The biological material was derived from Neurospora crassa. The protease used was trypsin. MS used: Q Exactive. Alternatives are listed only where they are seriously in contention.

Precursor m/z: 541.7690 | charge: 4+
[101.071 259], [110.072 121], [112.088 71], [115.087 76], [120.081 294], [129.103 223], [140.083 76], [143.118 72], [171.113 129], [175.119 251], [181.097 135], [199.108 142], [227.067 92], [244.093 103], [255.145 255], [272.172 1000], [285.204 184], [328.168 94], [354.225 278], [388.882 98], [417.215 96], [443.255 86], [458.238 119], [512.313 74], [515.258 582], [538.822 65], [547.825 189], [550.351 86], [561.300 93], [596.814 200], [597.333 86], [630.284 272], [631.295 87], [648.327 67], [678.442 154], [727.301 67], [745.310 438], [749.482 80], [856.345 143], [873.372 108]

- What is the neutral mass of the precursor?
  Neutral mass = 4 × (m/z − 1.00728) = 2163.047 Da.

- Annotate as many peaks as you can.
  175.12 y1
272.17 y2
458.24 y4
515.26 y5
630.28 y6
745.31 y7
873.37 y8
285.20 b2
648.33 b5
561.30 b9++
596.81 b10++
255.15 y2-NH3
727.30 y7-H2O
856.35 y8-NH3
354.23 b3-H3PO4
550.35 b5-H3PO4
631.30 b5-NH3
678.44 b6-H3PO4
512.31 b9-H3PO4++
547.83 b10-H3PO4++
143.12 AV-CO internal
171.11 AV internal
181.10 PT-H2O internal
199.11 PT internal
244.09 QD internal
417.22 PTFA internal
101.07 immonium Q
112.09 immonium R-NH3
120.08 immonium F

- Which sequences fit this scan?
  1. RKS(ph)PVKPTFAVQDDGGEPR, 0.99

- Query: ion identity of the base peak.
  For m/z 272.172, the assignment is y2: the last 2 residues (PR), charge 1+.